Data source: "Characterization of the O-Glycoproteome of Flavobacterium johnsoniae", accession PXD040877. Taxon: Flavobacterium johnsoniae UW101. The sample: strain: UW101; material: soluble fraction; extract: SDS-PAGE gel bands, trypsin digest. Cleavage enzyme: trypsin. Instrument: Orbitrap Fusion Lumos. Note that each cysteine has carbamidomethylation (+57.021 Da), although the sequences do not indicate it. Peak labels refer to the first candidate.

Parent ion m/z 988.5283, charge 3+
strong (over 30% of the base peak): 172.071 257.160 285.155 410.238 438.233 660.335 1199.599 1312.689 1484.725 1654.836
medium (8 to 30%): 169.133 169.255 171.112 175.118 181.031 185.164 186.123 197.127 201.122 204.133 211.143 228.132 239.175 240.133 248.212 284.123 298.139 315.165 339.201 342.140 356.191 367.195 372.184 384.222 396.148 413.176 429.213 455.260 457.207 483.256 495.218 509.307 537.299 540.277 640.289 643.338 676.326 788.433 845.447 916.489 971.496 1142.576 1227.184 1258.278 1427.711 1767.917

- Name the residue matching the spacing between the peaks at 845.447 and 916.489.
  Observed difference: 71.042. Matching residue: alanine (A). Residue mass: 71.037.

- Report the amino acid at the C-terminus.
  The residue is lysine (K).

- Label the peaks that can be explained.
  y2 204.13
y6 660.34
y7 788.43
y8 845.45
y9 916.49
y11 1142.58
y12 1199.60
y13 1312.69
y14 1427.71
y15 1484.73
y17 1654.84
y18 1767.92
b2 172.07
b3 285.16
b4 384.22
b5 455.26
y2-H2O 186.12
y3-H2O 315.17
b4-NH3 367.20
b5-NH3 438.23
b6-NH3 537.30
a3 257.16
PV-CO internal 169.13
VA internal 171.11
PV internal 197.13
IS internal 201.12
NL internal 228.13
GPE internal 284.12
PEA internal 298.14
ISNG internal 372.18
PVME internal 457.21
PEAGK internal 483.26

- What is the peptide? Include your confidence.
  GNLVAVISNGTAVLGLGDIGPEAGKPVMEGK
Confidence: very high
Competing matches: -

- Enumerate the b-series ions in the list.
  b2, b3, b4 and b5.

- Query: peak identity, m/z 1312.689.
  m/z 1312.689 is y13: the last 13 residues (IGPEAGKPVMEGK), charge 1+.

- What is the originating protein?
  Malate dehydrogenase (Oxaloacetate-decarboxylating) (NADP(+))., Phosphate acetyltransferase (Fjoh_1651, A5FJD9), residues 65 to 95.

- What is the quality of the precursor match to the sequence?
  The error is -5.6 ppm relative to the theoretical m/z of 988.5339.